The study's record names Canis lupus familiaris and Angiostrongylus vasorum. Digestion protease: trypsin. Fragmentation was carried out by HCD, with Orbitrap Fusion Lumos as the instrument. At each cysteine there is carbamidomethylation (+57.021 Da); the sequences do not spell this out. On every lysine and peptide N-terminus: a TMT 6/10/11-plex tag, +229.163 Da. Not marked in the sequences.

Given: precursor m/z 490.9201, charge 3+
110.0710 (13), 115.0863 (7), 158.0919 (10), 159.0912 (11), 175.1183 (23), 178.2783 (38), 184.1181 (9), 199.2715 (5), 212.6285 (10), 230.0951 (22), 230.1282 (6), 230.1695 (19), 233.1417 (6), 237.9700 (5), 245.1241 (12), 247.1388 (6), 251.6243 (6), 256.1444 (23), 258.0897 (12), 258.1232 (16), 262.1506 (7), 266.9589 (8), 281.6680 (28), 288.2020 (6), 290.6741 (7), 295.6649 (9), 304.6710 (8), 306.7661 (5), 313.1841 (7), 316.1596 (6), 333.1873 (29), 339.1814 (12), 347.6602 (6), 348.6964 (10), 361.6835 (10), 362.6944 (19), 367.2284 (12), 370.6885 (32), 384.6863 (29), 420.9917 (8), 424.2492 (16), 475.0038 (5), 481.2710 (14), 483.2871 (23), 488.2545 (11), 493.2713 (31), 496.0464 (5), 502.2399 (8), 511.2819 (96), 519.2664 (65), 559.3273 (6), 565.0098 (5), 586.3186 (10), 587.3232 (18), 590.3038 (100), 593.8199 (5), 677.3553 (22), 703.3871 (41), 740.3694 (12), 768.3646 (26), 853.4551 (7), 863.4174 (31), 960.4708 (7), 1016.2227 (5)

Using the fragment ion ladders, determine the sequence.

Given a precursor m/z of 490.9201 and a charge of 3+, the neutral mass equals 1469.738 Da.

In the y series, reading runs from the C-terminus and begins at water plus a proton (19.018):
y1 175.1183: +156.1005 = R
y2 262.1506: +87.0323 = S
y3 333.1873: +71.0367 = A
y4 519.2664: +186.0791 = W
y5 590.3038: +71.0374 = A
y6 703.3871: +113.0833 = L/I
y7 863.4174: +160.0303 = C(+57.02)
y8 960.4708: +97.0534 = P
From the end of the y ladder to the whole peptide (MH+): 510.27 = a gap, left open

b fragments, read from the N-terminus, starting with one proton (1.007):
b1 367.2284: +366.2211 = H with the terminal +229.16
b2 424.2492: +57.0208 = G
b3 511.2819: +87.0327 = S
b5 768.3646: +257.0827 = possibly C(+57.02) + P, or E + Q (order not shown)

Result: HGSPCLAWASR, 1469.740 Da (calculated). These steps cannot tell L from I.

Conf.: 0.99
Annotation: immonium H 110.0710; y(1)-NH3+ 158.0919; immonium W 159.0912; y(1)+ 175.1183; b(1)++ 184.1181; b(2)++ 212.6285; int(PC-CO) 230.0951; int(AW-CO) 230.1282; whole tag 230.1695; y(2)-NH3+ 245.1241; b(3)-H2O++ 247.1388; y(4)-NH3++ 251.6243; b(3)++ 256.1444; int(PC) 258.0897; int(AW) 258.1232; y(2)+ 262.1506; b(4)-H2O++ 295.6649; b(4)++ 304.6710; y(3)-NH3+ 316.1596; y(3)+ 333.1873; b(1)+ 367.2284; b(5)++ 384.6863; b(2)+ 424.2492; a(3)+ 483.2871; b(3)-H2O+ 493.2713; y(4)-NH3+ 502.2399; b(3)+ 511.2819; y(4)+ 519.2664; y(5)+ 590.3038; y(6)+ 703.3871; a(5)+ 740.3694; b(5)+ 768.3646; y(7)+ 863.4174; y(8)+ 960.4708